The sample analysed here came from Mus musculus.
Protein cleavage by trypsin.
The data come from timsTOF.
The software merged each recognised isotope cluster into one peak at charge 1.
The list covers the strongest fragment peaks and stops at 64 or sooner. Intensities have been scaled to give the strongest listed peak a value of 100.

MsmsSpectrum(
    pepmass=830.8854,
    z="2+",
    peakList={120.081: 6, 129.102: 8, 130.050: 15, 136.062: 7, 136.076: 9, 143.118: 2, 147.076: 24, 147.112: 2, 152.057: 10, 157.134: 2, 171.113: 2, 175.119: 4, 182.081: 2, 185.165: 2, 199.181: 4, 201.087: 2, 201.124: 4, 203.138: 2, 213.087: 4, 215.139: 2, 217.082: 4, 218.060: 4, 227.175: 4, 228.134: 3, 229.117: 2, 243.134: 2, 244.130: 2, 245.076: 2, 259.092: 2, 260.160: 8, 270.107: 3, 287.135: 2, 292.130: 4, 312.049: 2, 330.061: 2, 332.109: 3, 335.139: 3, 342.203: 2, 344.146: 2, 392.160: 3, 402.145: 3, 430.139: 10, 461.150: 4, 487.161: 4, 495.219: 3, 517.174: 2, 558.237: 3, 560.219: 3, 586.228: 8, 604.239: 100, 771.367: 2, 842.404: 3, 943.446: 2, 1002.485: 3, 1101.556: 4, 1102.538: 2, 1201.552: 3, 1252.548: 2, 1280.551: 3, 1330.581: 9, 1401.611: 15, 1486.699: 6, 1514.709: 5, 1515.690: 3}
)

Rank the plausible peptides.
TDDEVVQREEEAIQ, probability 0.99

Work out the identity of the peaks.
- 130.05: y1-NH3
- 147.08: y1
- 217.08: b2
- 243.13: y2-NH3
- 260.16: y2
- 332.11: b3
- 344.15: internal DEV
- 461.15: b4
- 560.22: b5
- 771.37: y13-H2O 2+
- 943.45: b8
- 1002.49: y8
- 1101.56: y9
- 1330.58: b11
- 1401.61: b12
- 1486.70: a13
- 1514.71: b13

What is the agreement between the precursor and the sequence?
The calculated m/z equals 830.8867; accordingly, the error equals -1.5 ppm.

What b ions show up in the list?
b2, b3, b4, b5, b8, b11, b12 and b13.

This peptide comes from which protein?
Endoplasmin (Hsp90b1, P08113), residues 44 to 57.